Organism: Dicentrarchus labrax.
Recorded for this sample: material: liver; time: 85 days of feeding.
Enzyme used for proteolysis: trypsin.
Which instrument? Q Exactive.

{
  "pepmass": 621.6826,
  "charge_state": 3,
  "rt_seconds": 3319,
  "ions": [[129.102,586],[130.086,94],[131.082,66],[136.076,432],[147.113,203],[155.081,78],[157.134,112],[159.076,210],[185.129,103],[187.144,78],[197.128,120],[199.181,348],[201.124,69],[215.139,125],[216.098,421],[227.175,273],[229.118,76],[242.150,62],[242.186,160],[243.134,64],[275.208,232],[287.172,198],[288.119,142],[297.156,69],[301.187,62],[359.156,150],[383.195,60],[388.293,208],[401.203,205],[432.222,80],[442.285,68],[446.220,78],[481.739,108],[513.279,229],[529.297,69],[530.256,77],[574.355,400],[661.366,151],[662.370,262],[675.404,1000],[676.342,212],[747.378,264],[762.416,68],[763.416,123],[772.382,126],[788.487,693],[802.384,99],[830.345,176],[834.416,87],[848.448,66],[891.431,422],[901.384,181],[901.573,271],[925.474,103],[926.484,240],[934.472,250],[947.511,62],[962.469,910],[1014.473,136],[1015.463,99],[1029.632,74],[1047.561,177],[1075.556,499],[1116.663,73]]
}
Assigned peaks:
y(6)	675.404
b(9)	962.469
y(7)	788.487
y(1)-H2O	129.102
b(10)	1075.556
immonium Y	136.076
b(8)	891.431
y(5)	574.355
int LL-CO	199.181
int LL	227.175
y(8)	901.573
b(6)	747.378
a(9)	934.472
y(2)	275.208
b(4)	513.279
b(5)	676.342
y(3)	388.293
int LTGE	401.203
y(1)	147.113
a(10)	1047.561
int LK	242.186
int TGE	288.119
int LT	215.139
int LT-H2O	197.128
int AL-CO	157.134
b(9)(2+)	481.739
int AL	185.129
y(1)-NH3	130.086
b(7)	834.416
int LT-CO	187.144
b(8)(2+)	446.220
y(10)	1029.632
y(11)	1116.663
y(8)-H2O(2+)	442.285
int EL	243.134
int GAL	242.150
Hits:
  IRQDYASGALLTGELKK: 99%
Calculated monoisotopic mass: 1862.0262 Da
Error: -0.1 ppm
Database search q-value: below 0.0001
From protein: Tryptophan--tRNA ligase, cytoplasmic (wars1, A0A8C4DBT9)
Taxon: Dicentrarchus labrax
Observed mass: 1862.026 Da
Order taken from the database: I1-D4, G13-E14
Looks chimeric with: TGGVYTPGAAFAK [z=2] - b(2) 159.076, b(3) 216.098, y(7) 661.366, y(8) 762.416, y(9) 925.474